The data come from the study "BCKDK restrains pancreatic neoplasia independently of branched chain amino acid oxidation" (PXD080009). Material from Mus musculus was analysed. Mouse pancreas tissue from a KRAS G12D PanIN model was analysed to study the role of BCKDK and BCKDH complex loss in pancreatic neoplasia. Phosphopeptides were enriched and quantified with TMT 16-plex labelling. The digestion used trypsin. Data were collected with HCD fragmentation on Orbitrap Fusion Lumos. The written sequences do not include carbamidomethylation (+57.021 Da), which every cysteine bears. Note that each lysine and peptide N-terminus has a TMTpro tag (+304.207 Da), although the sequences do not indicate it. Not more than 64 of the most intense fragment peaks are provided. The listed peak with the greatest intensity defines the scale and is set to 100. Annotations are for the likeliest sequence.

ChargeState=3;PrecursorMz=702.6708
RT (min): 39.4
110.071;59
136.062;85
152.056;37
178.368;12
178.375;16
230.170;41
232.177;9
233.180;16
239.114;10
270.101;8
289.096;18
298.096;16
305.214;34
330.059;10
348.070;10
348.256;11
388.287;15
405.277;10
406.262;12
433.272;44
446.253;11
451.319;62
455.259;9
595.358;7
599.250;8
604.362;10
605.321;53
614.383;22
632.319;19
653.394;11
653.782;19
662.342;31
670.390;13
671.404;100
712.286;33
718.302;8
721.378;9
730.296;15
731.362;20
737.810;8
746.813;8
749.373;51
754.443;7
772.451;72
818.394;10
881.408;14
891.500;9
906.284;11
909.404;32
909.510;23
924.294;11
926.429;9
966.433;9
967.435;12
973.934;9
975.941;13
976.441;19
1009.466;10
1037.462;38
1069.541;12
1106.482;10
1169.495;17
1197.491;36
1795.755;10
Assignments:
451.319 y1
614.383 y2
671.404 y3
772.451 y4
909.510 y5
455.259 y5++
1069.541 y6
433.272 b1
605.321 b3
662.342 b4
749.373 b5
909.404 b6
1037.462 b7
1197.491 b8
718.302 b10++
746.813 b11++
653.394 y3-H2O
754.443 y4-H2O
891.500 y5-H2O
446.253 y5-H2O++
731.362 b5-H2O
737.810 b11-H2O++
405.277 a1
721.378 a5
881.408 a6
1009.466 a7
1169.495 a8
239.114 internal HT
270.101 internal CH-CO
289.096 internal CQ
298.096 internal CH
110.071 imm H
305.214 intact tag
First choice: QGDGSCQCHTGYK, probability 99%
PTMs: only the fixed ones
Formula: C74[13C]14H138N22[15N]4O29S2
Error: -0.5 ppm
Intensity explained: 63%
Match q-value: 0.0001
Neutral mass: 2104.991 Da
Residues the ladder does not order: G2-D3